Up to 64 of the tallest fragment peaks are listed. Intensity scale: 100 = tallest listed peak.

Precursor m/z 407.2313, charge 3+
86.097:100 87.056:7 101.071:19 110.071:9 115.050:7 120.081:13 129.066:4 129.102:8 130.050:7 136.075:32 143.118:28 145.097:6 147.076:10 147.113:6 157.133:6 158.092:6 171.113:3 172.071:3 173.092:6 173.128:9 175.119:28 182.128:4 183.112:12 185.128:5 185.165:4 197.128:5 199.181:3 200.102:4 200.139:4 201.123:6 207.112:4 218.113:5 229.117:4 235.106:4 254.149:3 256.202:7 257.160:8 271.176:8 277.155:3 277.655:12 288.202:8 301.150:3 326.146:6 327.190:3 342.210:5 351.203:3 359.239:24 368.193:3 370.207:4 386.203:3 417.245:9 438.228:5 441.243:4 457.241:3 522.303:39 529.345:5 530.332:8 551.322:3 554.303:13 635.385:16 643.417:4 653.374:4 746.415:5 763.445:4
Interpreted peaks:
- 175.119: y1
- 288.202: y2
- 359.239: y3
- 522.303: y4
- 635.385: y5
- 763.445: y6
- 115.050: b2
- 172.071: b3
- 386.203: b5
- 457.241: b6
- 158.092: y1-NH3
- 271.176: y2-NH3
- 342.210: y3-NH3
- 746.415: y6-NH3
- 368.193: b5-H2O
- 87.056: a2
- 143.118: GI-CO internal
- 145.097: TA-CO internal
- 157.133: AI-CO internal
- 171.113: GI internal
- 173.092: TA internal
- 185.128: AI internal
- 200.102: AQ internal
- 207.112: YA-CO internal
- 235.106: YA internal
- 277.155: IY internal
- 301.150: TAQ internal
- 86.097: Imm-L/I
- 101.071: Imm-Q
- 136.075: Imm-Y
Possible peptides:
1. GGGITAQIYAIR (prob. 99%)
Modified residues: none; Formula: C54H90N16O16; Matched intensity: 65%; Bond coverage: 9 of 11; Precursor neutral mass: 1218.672 Da; Stretches of unproven order: I4-T5

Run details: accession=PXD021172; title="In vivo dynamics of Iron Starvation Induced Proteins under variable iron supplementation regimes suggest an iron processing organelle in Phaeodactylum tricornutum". Organism: Phaeodactylum tricornutum. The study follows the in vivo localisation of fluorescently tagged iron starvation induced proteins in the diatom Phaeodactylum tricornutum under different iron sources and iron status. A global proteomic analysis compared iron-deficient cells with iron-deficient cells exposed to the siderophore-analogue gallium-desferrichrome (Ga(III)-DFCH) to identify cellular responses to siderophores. Recorded for this sample: material: cells. For digestion, trypsin was used. Analysis was carried out on Q Exactive Plus.